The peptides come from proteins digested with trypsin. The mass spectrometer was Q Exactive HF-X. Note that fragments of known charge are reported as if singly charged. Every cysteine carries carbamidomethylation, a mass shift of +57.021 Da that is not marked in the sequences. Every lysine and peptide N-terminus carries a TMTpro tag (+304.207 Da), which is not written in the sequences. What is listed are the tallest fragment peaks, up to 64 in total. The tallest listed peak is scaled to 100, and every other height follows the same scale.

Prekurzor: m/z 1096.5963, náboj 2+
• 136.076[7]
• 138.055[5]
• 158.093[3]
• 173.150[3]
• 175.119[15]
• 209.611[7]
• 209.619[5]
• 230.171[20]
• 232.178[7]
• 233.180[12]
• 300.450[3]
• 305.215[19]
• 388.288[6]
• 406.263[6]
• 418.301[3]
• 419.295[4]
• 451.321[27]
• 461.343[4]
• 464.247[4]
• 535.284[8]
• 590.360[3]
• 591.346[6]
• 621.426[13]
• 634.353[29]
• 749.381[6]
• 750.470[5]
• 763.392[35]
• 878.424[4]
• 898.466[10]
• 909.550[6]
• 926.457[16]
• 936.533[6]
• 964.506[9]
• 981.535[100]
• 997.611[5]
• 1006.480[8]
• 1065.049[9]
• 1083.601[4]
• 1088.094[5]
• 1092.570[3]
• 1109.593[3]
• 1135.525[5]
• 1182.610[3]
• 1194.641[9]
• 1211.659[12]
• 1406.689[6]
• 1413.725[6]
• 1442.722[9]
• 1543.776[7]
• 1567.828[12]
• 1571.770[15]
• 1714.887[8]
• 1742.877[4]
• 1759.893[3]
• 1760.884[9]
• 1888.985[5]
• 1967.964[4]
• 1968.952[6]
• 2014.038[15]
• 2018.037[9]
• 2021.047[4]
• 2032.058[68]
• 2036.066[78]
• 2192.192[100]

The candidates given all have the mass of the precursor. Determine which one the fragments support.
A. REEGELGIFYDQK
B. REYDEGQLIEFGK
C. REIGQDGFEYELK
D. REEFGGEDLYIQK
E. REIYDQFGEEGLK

Choice E (REIYDQFGEEGLK).

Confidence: 0.99
Matched peaks:
  136.076 Imm-Y
  305.215 tag ion
  451.321 y1
  590.360 b2
  621.426 y3
  750.470 y4
  936.533 y6
  964.506 b5-NH3
  981.535 b5
  1083.601 y7
  1088.094 precursor-NH3^2+
  1092.570 b6-NH3
  1109.593 b6
  1194.641 y8-NH3
  1211.659 y8
  1442.722 b9
  1543.776 a10
  1571.770 b10
  2192.192 precursor